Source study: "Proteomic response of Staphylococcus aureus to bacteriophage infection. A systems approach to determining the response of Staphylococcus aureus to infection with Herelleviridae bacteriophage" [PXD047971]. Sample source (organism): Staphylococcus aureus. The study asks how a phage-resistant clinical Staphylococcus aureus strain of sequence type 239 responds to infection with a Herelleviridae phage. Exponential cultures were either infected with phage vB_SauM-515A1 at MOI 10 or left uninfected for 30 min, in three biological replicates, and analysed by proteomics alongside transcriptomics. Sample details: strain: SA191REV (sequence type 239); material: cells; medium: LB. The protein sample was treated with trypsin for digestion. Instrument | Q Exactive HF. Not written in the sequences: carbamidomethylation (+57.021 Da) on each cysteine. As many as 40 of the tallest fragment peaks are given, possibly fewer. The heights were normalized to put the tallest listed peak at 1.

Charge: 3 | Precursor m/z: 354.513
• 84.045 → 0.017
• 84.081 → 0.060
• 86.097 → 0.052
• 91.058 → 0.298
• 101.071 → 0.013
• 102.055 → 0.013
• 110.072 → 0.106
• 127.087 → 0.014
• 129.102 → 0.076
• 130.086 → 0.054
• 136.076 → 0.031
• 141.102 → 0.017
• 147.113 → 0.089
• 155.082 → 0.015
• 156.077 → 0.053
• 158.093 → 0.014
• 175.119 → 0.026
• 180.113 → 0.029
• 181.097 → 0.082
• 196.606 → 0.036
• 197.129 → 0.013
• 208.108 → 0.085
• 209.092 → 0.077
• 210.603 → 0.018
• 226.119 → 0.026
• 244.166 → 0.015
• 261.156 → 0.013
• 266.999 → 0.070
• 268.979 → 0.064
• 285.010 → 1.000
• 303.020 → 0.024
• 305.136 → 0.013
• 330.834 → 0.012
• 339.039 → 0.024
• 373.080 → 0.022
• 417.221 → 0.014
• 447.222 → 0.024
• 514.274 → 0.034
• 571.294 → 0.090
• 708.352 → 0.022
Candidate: APGQHGPNQR [0.99]
Chemical formula: C43H68N18O14
Share of listed intensity explained: 18%
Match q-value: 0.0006
Protein's organism: Staphylococcus aureus
Precursor neutral mass: 1060.517 Da
Specificity: one end was not made by the enzyme
Peaks accounted for:
175.119 → y1
417.221 → y3
514.274 → y4
571.294 → y5
708.352 → y6
447.222 → y8++
330.834 → y9+++
226.119 → b3
158.093 → y1-NH3
208.108 → b3-H2O
141.102 → a2
84.045 → Imm-Q-NH3
101.071 → Imm-Q
110.072 → Imm-H